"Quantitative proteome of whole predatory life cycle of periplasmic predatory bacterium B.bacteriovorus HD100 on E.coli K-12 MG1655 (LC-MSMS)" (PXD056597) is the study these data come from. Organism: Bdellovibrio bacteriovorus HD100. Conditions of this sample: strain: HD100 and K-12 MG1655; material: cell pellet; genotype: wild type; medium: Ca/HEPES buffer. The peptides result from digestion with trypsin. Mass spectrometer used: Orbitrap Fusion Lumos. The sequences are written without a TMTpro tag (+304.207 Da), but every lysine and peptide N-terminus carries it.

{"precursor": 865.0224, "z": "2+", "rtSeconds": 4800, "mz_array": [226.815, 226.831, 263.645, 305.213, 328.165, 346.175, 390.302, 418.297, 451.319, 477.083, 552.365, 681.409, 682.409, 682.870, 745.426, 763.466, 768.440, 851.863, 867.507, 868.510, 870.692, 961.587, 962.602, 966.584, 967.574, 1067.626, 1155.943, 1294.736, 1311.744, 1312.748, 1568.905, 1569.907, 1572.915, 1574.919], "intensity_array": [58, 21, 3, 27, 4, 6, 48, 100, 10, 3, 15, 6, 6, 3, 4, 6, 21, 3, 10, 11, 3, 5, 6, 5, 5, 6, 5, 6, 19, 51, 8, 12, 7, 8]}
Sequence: IPFTVVSETK, probability 99%
Theoretical neutral mass: 1728.0319 Da | Matched intensity: 55% | Cleavages seen: 8 of 9 | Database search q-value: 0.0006 | Organism: Bdellovibrio bacteriovorus | Measured neutral mass: 1728.030 Da | Stretches of unproven order: P2-F3
Ions assigned: b(1) = 418.297; a(1) = 390.302; cleaved tag = 305.213; y(4) = 768.440; y(9) = 1311.744; y(2) = 552.365; y(1) = 451.319; y(5) = 867.507; b(4) = 763.466; y(3) = 681.409; y(7) = 1067.626; int(PFT) = 346.175; y(6) = 966.584; int(PFT-H2O) = 328.165